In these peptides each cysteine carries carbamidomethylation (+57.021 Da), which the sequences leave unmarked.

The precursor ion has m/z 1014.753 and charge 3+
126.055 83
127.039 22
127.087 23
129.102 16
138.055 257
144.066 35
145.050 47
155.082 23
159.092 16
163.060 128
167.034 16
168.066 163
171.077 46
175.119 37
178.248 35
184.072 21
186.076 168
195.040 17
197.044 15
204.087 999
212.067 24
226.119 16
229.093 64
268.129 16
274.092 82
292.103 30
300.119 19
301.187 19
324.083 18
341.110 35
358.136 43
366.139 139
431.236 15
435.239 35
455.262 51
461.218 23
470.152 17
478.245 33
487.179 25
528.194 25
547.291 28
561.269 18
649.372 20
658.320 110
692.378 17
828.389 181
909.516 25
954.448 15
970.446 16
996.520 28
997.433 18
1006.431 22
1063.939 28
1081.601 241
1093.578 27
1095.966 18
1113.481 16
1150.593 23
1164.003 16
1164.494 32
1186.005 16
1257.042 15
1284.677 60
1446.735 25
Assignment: no reliable match
Measured neutral mass: 3041.237 Da

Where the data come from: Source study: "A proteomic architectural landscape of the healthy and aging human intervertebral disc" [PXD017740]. Sample from Homo sapiens. Recorded for this sample: material: intervertebral disc; extract: 4M guanidine hydrochloride extract, tryptic peptides; fraction: high pH reversed-phase fraction 2. Digest: trypsin. How were the spectra acquired? On Orbitrap Fusion Lumos, using HCD.